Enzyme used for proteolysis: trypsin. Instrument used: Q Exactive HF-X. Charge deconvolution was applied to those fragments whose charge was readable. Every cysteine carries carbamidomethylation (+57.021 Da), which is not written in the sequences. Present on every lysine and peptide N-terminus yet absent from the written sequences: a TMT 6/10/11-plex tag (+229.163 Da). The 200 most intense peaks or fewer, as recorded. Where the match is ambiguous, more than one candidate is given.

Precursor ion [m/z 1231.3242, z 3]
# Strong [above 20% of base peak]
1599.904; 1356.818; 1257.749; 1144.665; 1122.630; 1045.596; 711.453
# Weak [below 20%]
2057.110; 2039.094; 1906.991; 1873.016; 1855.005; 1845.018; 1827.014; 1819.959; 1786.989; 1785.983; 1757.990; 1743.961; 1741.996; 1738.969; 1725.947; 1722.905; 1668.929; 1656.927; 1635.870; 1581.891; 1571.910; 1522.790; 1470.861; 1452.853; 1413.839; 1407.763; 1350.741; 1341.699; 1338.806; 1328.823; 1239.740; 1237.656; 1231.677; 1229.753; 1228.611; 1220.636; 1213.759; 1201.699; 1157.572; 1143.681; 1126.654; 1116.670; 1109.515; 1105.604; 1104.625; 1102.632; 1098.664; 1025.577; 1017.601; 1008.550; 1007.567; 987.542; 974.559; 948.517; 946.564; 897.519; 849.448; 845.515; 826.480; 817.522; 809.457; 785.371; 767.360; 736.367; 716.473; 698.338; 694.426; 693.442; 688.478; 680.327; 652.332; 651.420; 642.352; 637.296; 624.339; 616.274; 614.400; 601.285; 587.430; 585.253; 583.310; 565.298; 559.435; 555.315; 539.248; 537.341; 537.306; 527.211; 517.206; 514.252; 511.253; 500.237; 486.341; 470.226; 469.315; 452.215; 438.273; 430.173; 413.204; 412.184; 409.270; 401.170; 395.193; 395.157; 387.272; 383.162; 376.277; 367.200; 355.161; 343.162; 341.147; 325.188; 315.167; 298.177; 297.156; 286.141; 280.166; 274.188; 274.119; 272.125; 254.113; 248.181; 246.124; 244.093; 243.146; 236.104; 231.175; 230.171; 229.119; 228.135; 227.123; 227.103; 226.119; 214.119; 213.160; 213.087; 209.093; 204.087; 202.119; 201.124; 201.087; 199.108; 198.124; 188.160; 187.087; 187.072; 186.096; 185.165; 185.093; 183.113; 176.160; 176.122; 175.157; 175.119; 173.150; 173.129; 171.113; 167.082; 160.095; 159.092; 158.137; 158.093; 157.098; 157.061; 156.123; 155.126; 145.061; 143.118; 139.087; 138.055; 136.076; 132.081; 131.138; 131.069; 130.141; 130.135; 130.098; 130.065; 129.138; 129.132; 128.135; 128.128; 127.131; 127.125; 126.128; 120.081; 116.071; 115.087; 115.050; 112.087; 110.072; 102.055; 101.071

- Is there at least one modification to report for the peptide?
  None.

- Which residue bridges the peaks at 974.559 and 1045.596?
  Peak-to-peak difference 71.037; matches alanine (A), residue mass 71.037.

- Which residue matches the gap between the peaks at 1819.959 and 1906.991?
  gap=87.032; residue=serine (S); residue mass=87.032

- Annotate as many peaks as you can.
  y1 +R = 175.119 | y2 +V = 274.188 | y3 +L = 387.272 | y4 +V = 486.341 | y5 +Q = 614.400 | y6 +P = 711.453 | y7 +D = 826.480 | y8 +A = 897.519 | y9 +Q = 1025.577 | y10 +P = 1122.630 | y11 +D = 1237.656 | y12 +L = 1350.741 | y13 +G = 1407.763 | y14 +D = 1522.790 | y15 +L = 1635.870 | y16 +S = 1722.905 | y17 +P = 1819.959 | y18 +S = 1906.991 | b1 +K = 587.430 | b2 +E = 716.473 | b3 +E = 845.515 | b4 +E = 974.559 | b5 +A = 1045.596 | b6 +V = 1144.665 | b7 +L = 1257.749 | b8 +V = 1356.818 | b9 +G = 1413.839 | b10 +G = 1470.861 | b11 +E = 1599.904 | b12 +W = 1785.983 | b13 +S = 1873.016 | b15 +PS = 2057.110 | y1-NH3 = 158.093 | y4-NH3 = 469.315 | y6-NH3 = 694.426 | y7-NH3 = 809.457 | y9-H2O = 1007.567 | y9-NH3 = 1008.550 | y10-H2O = 1104.625 | y10-NH3 = 1105.604 | y11-NH3 = 1220.636 | b6-H2O = 1126.654 | b7-H2O = 1239.740 | b8-H2O = 1338.806 | b10-H2O = 1452.853 | b11-H2O = 1581.891 | b13-H2O = 1855.005 | b15-H2O = 2039.094 | a1 = 559.435 | a2 = 688.478 | a3 = 817.522 | a4 = 946.564 | a5 = 1017.601 | a6 = 1116.670 | a7 = 1229.753 | a8 = 1328.823 | a11 = 1571.910 | a12 = 1757.990 | a13 = 1845.018 | internal GG = 115.050 | internal AV-CO = 143.118 | internal VG = 157.098 | internal SP-H2O = 167.082 | internal AV = 171.113 | internal SL-CO = 173.129 | internal SL-H2O = 183.113 | internal SP = 185.093 | internal VL-CO = 185.165 | internal GE = 187.072 | internal PQ-CO = 198.124 | internal EA = 201.087 | internal SL = 201.124 | internal DP = 213.087 | internal VL = 213.160 | internal VGG = 214.119 | internal PQ = 226.119 | internal QV = 228.135 | internal LD = 229.119 | internal GGE = 244.093 | internal WS-CO = 246.124 | internal SPS-H2O = 254.113 | internal SPS = 272.125 | internal WS = 274.119 | internal PSL-H2O = 280.166 | internal LDG = 286.141 | internal PQA = 297.156 | internal PSL = 298.177 | internal PQV = 325.188 | internal DPQ = 341.147 | internal VGGE = 343.162 | internal DGLD = 401.170 | internal DPQA = 412.184 | internal PSLD = 413.204 | internal GGEW = 430.173 | internal PQVL = 438.273 | internal PSLDG = 470.226 | internal PQVLV = 537.341 | internal PSLDGL = 583.310 | internal PQADPQ = 637.296 | Imm-Q = 101.071 | Imm-E = 102.055 | Imm-R-NH3 = 112.087 | Imm-W = 159.092 | cleaved tag = 230.171 | reporter ion = 126.128 | reporter ion = 127.125 | reporter ion = 127.131 | reporter ion = 128.128 | reporter ion = 128.135 | reporter ion = 129.132 | reporter ion = 129.138 | reporter ion = 130.135 | reporter ion = 130.141 | reporter ion = 131.138 | Imm-W iso1 = 160.095 | y1 iso1 = 176.122 | internal SP iso1 = 186.096 | internal PQ iso1 = 227.123 | cleaved tag iso1 = 231.175 | b12 iso1 = 1786.989

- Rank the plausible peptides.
  KEEEAVLVGGEWSPSLDGLDPQADPQVLVR
Estimated confidence: 99%

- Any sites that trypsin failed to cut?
  1 altogether: after K1.